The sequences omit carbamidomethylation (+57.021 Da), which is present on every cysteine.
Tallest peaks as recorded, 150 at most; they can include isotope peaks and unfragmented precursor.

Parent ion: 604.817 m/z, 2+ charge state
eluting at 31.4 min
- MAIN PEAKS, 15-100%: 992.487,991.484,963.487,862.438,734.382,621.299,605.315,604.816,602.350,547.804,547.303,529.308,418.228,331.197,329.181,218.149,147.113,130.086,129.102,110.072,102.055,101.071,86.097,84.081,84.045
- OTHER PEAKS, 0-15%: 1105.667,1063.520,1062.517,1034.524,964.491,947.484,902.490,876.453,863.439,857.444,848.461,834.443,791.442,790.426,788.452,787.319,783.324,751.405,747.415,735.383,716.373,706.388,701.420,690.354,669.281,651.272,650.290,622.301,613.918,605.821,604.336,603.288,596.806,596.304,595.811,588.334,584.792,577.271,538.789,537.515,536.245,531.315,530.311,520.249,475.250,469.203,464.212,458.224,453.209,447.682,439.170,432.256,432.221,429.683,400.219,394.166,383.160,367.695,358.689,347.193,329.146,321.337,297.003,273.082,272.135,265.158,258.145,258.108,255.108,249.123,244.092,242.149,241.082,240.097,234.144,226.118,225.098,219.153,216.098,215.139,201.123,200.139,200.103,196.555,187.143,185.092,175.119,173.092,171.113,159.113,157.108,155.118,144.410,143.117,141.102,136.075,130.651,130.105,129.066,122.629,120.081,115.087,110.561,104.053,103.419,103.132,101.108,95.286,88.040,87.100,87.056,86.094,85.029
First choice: DRFTTLQEAK (prob. 0.99)
Modifications: none
Elemental formula: C52H85N15O18
Monoisotopic mass: 1207.6197 Da
Matched intensity: 71%
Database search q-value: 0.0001
Source protein: Uricase (uox, A0A671YRD6)
Stretches of unproven order: none
What each peak is: 147.113 y1, 218.149 y2, 347.193 y3, 475.250 y4, 588.334 y5, 790.426 y7, 547.303 y9++, 272.135 b2, 520.249 b4, 621.299 b5, 734.382 b6, 367.695 b6++, 862.438 b7, 991.484 b8, 1062.517 b9, 129.102 y1-H2O, 130.086 y1-NH3, 200.139 y2-H2O, 201.123 y2-NH3, 329.181 y3-H2O, 458.224 y4-NH3, 538.789 y9-NH3++, 255.108 b2-NH3, 716.373 b6-H2O, 358.689 b6-H2O++, 88.040 a1, 706.388 a6, 834.443 a7, 963.487 a8, 1034.524 a9, 595.811 precursor-H2O++, 596.304 precursor-NH3++, 604.816 precursor++, 187.143 internal TL-CO, 215.139 internal TL, 240.097 internal QE-H2O, 242.149 internal LQ, 249.123 internal FT, 258.108 internal QE, 329.146 internal QEA, 84.045 imm(E-H2O), 84.081 imm(K-NH3), 86.097 imm(L/I), 101.071 imm(Q), 101.108 imm(K), 102.055 imm(E), 120.081 imm(F), 87.100 imm(L/I) 13C, 130.105 y1-H2O 13C, 219.153 y2 13C, 547.804 y9++ 13C, 596.806 precursor-NH3++ 13C, 605.315 precursor++ 13C, 605.821 precursor++ 13C2, 622.301 b5 13C, 735.383 b6 13C, 863.439 b7 13C, 964.491 a8 13C, 992.487 b8 13C, 1063.520 b9 13C

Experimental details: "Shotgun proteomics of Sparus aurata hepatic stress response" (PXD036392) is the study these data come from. Derived from Sparus aurata. Sample details: material: liver; trial: overcrowding; time: 54 days. Digestion enzyme: trypsin. Acquisition instrument: Q Exactive.